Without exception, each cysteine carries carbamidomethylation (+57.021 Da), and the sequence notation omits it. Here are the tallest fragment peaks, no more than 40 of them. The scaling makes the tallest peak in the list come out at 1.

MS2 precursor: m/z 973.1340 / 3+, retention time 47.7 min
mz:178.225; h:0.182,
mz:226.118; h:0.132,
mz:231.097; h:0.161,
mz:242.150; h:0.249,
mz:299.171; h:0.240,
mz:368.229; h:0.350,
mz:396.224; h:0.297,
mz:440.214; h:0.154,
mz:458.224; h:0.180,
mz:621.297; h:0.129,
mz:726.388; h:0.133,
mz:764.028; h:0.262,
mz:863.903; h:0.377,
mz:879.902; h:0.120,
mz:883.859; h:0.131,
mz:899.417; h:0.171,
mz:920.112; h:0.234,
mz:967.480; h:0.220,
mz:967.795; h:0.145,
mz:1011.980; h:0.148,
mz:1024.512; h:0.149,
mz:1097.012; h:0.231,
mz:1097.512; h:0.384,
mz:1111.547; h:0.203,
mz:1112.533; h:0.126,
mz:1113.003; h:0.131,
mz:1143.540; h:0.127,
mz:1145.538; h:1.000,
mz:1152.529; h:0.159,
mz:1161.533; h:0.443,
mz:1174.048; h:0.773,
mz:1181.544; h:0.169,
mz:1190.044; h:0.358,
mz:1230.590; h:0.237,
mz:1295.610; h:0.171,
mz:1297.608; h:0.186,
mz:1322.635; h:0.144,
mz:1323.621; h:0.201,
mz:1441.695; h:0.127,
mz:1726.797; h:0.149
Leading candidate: GLTGP[Oxidation]IGP[Oxidation]P[Oxidation]GP[Oxidation]AGAP[Oxidation]GDKGESGPSGPAGPTGAR - 0.30; alternatively GLTGPIGP[Oxidation]P[Oxidation]GP[Oxidation]AGAP[Oxidation]GDKGESGP[Oxidation]SGPAGPTGAR - 0.05
Neutral mass: 2916.380 Da
Ion assignments for the leading candidate:
726.388	y(8)+
1011.980	y(23)++
1024.512	y(12)+
1097.012	y(25)++
1097.512	y(25)++ M+1
1111.547	y(13)+
1297.608	y(15)+
1323.621	y(30)++

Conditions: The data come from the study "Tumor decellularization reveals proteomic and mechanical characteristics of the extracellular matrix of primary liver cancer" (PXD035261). Taxonomy: Homo sapiens. Cleavage enzyme: trypsin. Tandem mass spectra were obtained on Orbitrap Fusion Lumos by means of HCD fragmentation.